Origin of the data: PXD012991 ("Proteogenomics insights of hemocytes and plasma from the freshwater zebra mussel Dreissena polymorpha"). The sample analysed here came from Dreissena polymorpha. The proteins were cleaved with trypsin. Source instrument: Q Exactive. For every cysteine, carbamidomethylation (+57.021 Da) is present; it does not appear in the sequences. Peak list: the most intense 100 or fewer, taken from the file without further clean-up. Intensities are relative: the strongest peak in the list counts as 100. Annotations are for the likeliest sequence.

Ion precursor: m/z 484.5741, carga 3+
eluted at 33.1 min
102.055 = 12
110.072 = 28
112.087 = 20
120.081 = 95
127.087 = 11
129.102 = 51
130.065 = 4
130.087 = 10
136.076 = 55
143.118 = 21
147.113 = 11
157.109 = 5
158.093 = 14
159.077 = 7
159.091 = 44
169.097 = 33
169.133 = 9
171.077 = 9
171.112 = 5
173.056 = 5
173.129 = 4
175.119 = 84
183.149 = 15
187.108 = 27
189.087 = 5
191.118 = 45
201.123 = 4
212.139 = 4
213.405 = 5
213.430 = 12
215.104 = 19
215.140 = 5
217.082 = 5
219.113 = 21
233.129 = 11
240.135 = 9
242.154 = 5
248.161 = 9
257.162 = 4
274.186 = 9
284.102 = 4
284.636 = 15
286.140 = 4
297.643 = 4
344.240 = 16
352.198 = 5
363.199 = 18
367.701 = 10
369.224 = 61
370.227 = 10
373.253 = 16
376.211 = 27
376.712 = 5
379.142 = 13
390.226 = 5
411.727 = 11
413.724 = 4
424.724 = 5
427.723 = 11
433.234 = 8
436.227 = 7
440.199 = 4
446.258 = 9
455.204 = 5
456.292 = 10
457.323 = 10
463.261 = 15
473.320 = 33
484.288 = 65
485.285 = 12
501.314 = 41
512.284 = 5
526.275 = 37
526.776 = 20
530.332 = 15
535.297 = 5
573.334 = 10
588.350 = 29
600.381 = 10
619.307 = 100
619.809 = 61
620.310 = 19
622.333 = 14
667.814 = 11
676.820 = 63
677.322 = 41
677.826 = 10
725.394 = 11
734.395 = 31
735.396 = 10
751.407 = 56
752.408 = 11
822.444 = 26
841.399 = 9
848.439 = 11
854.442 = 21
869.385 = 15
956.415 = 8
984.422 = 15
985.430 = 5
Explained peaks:
* 102.055 = immonium E
* 112.087 = immonium R-NH3
* 157.109 = y1-H2O
* 158.093 = y1-NH3
* 159.091 = immonium W
* 175.119 = y1
* 187.108 = a2
* 215.104 = b2
* 352.198 = y3-NH3
* 367.701 = y6-NH3^2
* 369.224 = y3
* 370.227 = y3 isotope
* 376.211 = y6^2
* 376.712 = y6^2 isotope
* 424.724 = y7-NH3^2
* 433.234 = y7^2
* 526.275 = y8^2
* 526.776 = y8^2 isotope
* 619.307 = y10^2
* 619.809 = y10^2 isotope
* 620.310 = y10^2 2nd isotope
* 667.814 = y11-H2O^2
* 676.820 = y11^2
* 677.322 = y11^2 isotope
* 677.826 = y11^2 2nd isotope
* 734.395 = y6-NH3
* 735.396 = y6-NH3 isotope
* 848.439 = y7-NH3
Candidate: VDGEWNPREPPR (0.99)
PTMs: none | Elemental formula: C63H94N20O20 | Monoisotopic mass: 1450.6953 Da | Explained intensity: 41% | Bonds covered: 7 of 11 | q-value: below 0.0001 | Protein match: Sushi, von Willebrand factor type A, EGF and pentraxin domain-containing protein 1 (DPMN_153624, A0A9D4J685) | Species: Dreissena polymorpha | Residues the ladder does not order: G3-E4, P7-E9